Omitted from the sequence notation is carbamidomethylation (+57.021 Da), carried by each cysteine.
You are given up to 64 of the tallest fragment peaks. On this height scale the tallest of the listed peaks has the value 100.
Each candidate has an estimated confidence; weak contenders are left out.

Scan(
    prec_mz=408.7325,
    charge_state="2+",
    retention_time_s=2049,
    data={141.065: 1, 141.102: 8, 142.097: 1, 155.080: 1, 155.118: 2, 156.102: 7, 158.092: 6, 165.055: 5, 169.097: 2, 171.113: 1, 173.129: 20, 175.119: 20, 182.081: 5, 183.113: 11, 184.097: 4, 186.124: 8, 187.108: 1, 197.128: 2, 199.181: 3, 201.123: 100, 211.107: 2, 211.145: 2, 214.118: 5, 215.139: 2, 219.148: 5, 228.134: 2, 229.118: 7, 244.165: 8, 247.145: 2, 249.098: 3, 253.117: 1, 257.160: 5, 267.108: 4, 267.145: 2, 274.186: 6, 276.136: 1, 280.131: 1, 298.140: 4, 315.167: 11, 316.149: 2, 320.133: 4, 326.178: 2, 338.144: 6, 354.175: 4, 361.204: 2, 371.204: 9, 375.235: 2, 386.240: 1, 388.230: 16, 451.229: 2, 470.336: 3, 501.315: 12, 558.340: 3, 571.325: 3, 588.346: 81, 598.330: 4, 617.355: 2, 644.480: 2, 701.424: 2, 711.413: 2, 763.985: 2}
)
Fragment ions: y1 (175.119) | y2 (274.186) | y3 (388.230) | y4 (501.315) | y5 (588.346) | y6 (701.424) | b2 (229.118) | b3 (316.149) | y1-NH3 (158.092) | y2-NH3 (257.160) | y3-NH3 (371.204) | y5-NH3 (571.325) | b2-H2O (211.107) | b3-H2O (298.140) | a2 (201.123) | int. NV-CO (186.124) | int. NV (214.118) | int. LN (228.134) | int. SLN (315.167)
ID: DLSLNVR, 0.99
Calculated monoisotopic mass: 815.4501 Da
Mass error: +0.4 ppm
Share of listed intensity explained: 68%
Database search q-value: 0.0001
Organism: Madurella mycetomatis

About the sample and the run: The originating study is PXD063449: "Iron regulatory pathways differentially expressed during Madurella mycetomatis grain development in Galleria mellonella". Species of origin: Madurella mycetomatis. Madurella mycetomatis grain formation was studied in a Galleria mellonella larval infection model by transcriptomics. Recorded for this sample: strain: MM55; material: mycelia; treatment: iron limitation; time: 7 days; medium: iron-deplete yeast nitrogen base with glucose and glutamine, pH 6.5; extract: SDS lysate, FASP tryptic digest. The enzyme used for digestion was trypsin. Run on Q Exactive, fragmented with HCD.